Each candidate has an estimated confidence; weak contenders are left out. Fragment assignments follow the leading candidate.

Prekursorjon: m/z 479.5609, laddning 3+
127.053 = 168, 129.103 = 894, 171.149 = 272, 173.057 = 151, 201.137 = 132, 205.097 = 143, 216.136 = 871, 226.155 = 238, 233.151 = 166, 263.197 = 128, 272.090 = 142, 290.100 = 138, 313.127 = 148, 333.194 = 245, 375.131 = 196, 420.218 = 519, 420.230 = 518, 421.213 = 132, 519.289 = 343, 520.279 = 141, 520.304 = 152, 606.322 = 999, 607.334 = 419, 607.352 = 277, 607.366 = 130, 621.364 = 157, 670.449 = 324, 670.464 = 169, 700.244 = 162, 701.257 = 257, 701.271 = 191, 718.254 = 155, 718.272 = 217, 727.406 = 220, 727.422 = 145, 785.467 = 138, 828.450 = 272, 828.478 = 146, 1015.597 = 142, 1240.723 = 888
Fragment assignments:
- 205.097: y1+ +W
- 333.194: y2+ +K
- 420.230: y3+ +S
- 519.289: y4+ +V
- 606.322: y5+ +S
- 173.057: b2+ +GD
- 718.272: b8+
- 700.244: b8-H2O+
Match: GDQGGESSLSVSKW 0.99
PTMs: none | Chemical formula: C60H93N17O24 | Monoisotopic mass: 1435.6579 Da | Intensity explained: 25% | Bond coverage: 7 of 13 | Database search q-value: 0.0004 | Taxon: Homo sapiens | Measured neutral mass: 1435.661 Da | Order not shown by the fragments: G1-D2, Q3-S8

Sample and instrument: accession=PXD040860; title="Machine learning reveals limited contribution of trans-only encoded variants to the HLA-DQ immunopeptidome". This sample is of Homo sapiens origin. Sample details: run type: fraction series; strain: IHW09090; material: HLA-homozygous B lymphoblastoid cells; medium: RPMI with 15% fetal bovine serum and sodium pyruvate; extract: HLA-DQ-bound peptides (SPVL3 antibody affinity eluate); fraction: RP-HPLC fraction 20. The samples were not digested with a protease. Measured on TripleTOF 5600.